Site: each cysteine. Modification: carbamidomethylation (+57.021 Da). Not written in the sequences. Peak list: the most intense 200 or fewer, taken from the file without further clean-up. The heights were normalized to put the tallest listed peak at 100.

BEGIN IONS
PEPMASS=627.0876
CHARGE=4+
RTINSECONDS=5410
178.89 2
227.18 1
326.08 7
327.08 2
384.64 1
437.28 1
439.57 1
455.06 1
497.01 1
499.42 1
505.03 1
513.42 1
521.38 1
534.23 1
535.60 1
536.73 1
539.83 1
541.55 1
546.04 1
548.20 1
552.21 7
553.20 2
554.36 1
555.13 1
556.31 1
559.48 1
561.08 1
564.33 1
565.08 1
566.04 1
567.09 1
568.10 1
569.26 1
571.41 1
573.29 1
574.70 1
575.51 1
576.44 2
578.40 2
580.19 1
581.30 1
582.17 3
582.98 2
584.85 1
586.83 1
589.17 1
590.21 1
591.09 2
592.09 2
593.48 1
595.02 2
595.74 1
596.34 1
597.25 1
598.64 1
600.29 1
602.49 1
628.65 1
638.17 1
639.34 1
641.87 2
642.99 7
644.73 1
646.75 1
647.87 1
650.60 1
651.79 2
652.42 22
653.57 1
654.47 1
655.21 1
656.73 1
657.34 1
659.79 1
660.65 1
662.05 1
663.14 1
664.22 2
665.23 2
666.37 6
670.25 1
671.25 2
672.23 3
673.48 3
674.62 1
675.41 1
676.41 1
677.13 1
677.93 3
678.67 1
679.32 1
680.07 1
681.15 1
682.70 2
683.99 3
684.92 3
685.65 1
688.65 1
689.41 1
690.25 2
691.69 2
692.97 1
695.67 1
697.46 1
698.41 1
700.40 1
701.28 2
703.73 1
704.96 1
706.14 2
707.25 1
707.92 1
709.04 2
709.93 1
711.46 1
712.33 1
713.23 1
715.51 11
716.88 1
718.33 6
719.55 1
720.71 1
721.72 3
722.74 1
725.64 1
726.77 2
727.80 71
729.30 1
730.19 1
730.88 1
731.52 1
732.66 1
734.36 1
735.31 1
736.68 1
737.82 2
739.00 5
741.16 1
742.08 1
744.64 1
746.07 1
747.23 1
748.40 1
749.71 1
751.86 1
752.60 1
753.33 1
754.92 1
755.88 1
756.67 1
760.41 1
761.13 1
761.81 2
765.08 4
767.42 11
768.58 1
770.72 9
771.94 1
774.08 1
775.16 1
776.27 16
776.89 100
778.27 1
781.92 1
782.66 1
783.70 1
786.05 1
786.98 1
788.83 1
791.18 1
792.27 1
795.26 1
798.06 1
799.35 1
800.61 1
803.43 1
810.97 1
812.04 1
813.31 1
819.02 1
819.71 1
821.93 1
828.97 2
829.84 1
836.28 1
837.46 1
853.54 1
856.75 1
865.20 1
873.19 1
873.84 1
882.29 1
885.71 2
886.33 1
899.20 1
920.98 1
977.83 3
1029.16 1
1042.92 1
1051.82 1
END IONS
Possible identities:
* DKYLQKQHLQVFKIALPEFC (99%)
Mods: only the fixed ones; Calculated mass: 2504.3250 Da; Matched intensity: 50%; Bond coverage: 7 of 19; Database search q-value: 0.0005; Protein: Phosphoribosylaminoimidazole carboxylase (ade6, P15567); Precursor neutral mass: 2504.321 Da
Identified fragments:
m/z 326.08: y2
m/z 552.21: y4
m/z 665.23: y5
m/z 776.27: b6
m/z 691.69: b11 2+
m/z 765.08: b12 2+
m/z 977.83: b16 2+
m/z 652.42: b16 3+
m/z 727.80: b18 3+
m/z 776.89: b19 3+
m/z 718.33: y6-H2O
m/z 553.20: y4 isotope

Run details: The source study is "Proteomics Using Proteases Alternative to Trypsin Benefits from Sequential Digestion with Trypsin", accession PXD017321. Source organism: Schizosaccharomyces pombe OY26. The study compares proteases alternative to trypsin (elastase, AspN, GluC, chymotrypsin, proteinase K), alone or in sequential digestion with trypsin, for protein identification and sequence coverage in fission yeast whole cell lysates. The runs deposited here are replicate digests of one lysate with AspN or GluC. The sample: strain: oy26; material: whole cell lysate; extract: in-gel digest with AspN. Proteolytic enzyme: Asp-N. Note that the data were acquired on LTQ Orbitrap Elite with CID fragmentation. Fragments were measured at unit resolution, so match them within 0.5 m/z.